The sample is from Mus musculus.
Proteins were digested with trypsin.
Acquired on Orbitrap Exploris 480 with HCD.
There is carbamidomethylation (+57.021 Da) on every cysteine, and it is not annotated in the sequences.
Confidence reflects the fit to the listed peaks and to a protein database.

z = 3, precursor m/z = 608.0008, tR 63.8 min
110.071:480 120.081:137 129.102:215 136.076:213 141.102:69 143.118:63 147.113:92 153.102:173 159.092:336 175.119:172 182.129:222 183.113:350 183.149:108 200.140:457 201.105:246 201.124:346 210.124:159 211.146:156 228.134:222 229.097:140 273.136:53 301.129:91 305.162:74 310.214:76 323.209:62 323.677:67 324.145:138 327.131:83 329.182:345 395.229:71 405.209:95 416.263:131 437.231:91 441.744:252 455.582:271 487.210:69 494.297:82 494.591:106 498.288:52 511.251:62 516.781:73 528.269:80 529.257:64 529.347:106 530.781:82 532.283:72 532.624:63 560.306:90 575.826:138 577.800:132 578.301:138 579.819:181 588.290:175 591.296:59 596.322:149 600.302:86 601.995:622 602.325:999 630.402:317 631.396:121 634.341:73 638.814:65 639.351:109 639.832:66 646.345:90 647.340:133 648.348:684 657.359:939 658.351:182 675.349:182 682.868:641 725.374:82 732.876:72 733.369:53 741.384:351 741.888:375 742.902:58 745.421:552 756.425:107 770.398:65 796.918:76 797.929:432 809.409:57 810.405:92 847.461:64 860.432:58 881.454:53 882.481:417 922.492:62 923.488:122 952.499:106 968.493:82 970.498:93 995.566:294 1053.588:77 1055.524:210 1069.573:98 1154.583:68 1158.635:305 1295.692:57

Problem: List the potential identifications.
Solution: QVIWHYLHDTLLQR 99%

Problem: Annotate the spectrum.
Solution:
mz,ion
110.071,imm H
136.076,imm Y
159.092,imm W
175.119,y1
200.140,a2
210.124,b2-H2O
228.134,b2
273.136,HY-CO internal
301.129,HY internal
323.209,b3-H2O
323.677,b5-H2O^2+
324.145,WH internal
405.209,b6-H2O^2+
416.263,y3
437.231,IWH internal
441.744,y7^2+
487.210,WHY internal
494.591,y11^3+
498.288,y8^2+
529.347,y4
579.819,y9^2+
588.290,b9-NH3^2+
601.995,p-H2O^3+
602.325,p-NH3^3+
630.402,y5
638.814,b10-NH3^2+
639.351,y10-H2O^2+
639.832,y10-NH3^2+
646.345,b5-H2O
647.340,b5-NH3
648.348,y10^2+
732.876,y11-NH3^2+
741.384,y11^2+
741.888,y11^2+ isotope
745.421,y6
797.929,y12^2+
809.409,b6-H2O
810.405,b6-NH3
847.461,y13^2+
882.481,y7
922.492,b7-H2O
923.488,b7-NH3
995.566,y8
1158.635,y9
1295.692,y10